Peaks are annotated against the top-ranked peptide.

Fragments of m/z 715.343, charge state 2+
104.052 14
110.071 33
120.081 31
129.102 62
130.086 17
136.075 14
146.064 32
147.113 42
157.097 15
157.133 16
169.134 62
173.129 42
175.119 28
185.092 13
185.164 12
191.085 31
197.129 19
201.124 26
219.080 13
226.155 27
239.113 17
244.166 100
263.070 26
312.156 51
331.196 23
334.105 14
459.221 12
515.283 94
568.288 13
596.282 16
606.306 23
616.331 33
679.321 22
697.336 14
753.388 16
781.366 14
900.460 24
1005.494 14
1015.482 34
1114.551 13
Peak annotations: 147.113 y1 +K, 244.166 y2 +P, 331.196 y3 +S, 515.283 y5 +PS, 616.331 y6 +T, 753.388 y7 +H, 900.460 y8 +F, 1015.482 y9 +D, 1114.551 y10 +V, 606.306 y11++ +P, 219.080 b2 +MS, 129.102 y1-H2O, 130.086 y1-NH3, 226.155 y2-H2O, 191.085 a2, 157.097 internal SP-CO, 169.134 internal PV-CO, 185.092 internal SP, 197.129 internal PV, 239.113 internal HT, 312.156 internal PVD, 459.221 internal PVDF, 596.282 internal PVDFH, 104.052 imm. M, 110.071 imm. H, 120.081 imm. F
Assignment: MSPVDFHTPSSPK (99%)
Modified residues: none
Residues whose order the peaks leave open: M1-S2, P9-S10

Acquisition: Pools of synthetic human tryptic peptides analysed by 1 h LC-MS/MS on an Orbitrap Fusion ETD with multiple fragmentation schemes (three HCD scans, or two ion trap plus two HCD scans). Sample details: run type: standard. How were the ions fragmented? By HCD. The sample consists of synthetic peptides.